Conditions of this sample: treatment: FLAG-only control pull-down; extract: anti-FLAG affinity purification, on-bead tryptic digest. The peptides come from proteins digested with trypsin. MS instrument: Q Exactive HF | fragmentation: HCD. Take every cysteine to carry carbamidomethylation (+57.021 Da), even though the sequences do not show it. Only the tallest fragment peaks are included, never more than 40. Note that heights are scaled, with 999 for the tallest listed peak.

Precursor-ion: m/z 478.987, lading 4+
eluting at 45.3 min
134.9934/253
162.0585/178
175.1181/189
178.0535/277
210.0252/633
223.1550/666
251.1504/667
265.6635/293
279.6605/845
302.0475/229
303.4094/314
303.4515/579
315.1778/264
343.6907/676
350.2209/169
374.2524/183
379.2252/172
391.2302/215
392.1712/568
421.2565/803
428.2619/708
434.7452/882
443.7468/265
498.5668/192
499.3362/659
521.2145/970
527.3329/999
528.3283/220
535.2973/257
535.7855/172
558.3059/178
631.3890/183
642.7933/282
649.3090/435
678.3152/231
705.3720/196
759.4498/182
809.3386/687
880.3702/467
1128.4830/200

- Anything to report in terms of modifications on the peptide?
  No modification to report.

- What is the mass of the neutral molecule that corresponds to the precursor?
  The neutral mass is 1911.919 Da, from (m/z − 1.00728) × 4.

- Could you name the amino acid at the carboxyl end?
  Arginine [R].

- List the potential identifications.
  HLVAHAGVTFACKECGR, probability 0.99

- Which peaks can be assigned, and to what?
  y4 (521.2145), b9-H2O(2+) (434.7452), b5(2+) (279.6605), b4 (421.2565), y6 (809.3386), b7(2+) (343.6907), b2 (251.1504), a2 (223.1550), y3 (392.1712), y7 (880.3702), y5 (649.3090), y11(2+) (642.7933), b9(2+) (443.7468), b6(2+) (315.1778), y12(2+) (678.3152), y9 (1128.4830), y1 (175.1181), b5 (558.3059), b3 (350.2209)